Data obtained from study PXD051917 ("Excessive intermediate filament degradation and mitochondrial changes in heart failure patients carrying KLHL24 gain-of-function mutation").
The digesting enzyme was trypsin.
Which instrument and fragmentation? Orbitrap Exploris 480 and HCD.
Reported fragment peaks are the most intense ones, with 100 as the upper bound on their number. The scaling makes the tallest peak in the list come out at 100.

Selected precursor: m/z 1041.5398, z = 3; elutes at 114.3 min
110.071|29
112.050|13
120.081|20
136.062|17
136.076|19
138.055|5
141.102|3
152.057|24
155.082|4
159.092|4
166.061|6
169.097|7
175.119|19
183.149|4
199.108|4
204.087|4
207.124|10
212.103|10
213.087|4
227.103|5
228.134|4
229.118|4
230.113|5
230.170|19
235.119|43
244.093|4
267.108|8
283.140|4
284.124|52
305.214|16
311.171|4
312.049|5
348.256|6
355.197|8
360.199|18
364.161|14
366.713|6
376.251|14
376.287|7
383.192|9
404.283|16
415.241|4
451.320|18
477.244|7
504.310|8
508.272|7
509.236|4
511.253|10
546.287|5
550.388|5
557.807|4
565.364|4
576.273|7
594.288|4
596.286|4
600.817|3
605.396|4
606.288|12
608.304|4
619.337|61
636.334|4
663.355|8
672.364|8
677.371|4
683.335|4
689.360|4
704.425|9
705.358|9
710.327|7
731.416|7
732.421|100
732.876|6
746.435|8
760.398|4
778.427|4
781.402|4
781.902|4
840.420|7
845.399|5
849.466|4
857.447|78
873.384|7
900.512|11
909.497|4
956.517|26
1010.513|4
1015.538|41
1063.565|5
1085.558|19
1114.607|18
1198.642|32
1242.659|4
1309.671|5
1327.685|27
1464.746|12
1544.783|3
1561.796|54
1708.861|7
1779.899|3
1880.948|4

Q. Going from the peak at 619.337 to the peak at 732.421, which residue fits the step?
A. The gap equals 113.084 and corresponds to leucine or isoleucine (L/I), which has a residue mass of 113.084.

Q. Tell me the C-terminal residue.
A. Arginine, R.

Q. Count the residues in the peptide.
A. The peptide has 26 residues.

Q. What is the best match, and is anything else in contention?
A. (tmtpro)-AQDLPADVQTAFPHELEVPALSEGQR
Confidence: 0.99
Lower-ranked matches: -

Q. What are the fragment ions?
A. 175.119 is y_1, 360.199 is y_3, 576.273 is y_5, 689.360 is y_6, 760.398 is y_7, 857.447 is y_8, 956.517 is y_9, 1085.558 is y_10, 1198.642 is y_11, 1327.685 is y_12, 1464.746 is y_13, 732.876 is y_13^2+, 781.402 is y_14^2+, 1708.861 is y_15, 1779.899 is y_16, 1880.948 is y_17, 376.251 is b_1, 504.310 is b_2, 619.337 is b_3, 732.421 is b_4, 900.512 is b_6, 1015.538 is b_7, 1114.607 is b_8, 1242.659 is b_9, 840.420 is y_8-NH3, 1309.671 is y_12-H2O, 1544.783 is b_12-NH3, 348.256 is a_1, 704.425 is a_4, 1561.796 is prec^2+, 141.102 is internal-PA-CO, 169.097 is internal-PA, 207.124 is internal-PH-CO, 212.103 is internal-QT-H2O, 228.134 is internal-VQ, 229.118 is internal-DL, 230.113 is internal-QT, 235.119 is internal-PH, 244.093 is internal-QD, 267.108 is internal-HE, 284.124 is internal-PAD, 364.161 is internal-PHE, 383.192 is internal-PADV, 477.244 is internal-PHEL, 509.236 is internal-HELE, 511.253 is internal-PADVQ, 606.288 is internal-PHELE, 705.358 is internal-PHELEV, 110.071 is immonium H, 120.081 is immonium F, 305.214 is cleaved tag, 781.902 is y_14^2+ iso1

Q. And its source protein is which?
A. Peroxisomal ATPase PEX6 (PEX6, Q13608), residues 576 to 601.

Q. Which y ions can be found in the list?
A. y1, y3, y5, y6, y7, y8, y9, y10, y11, y12, y13, y14, y15, y16 and y17.

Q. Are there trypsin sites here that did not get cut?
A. There are none.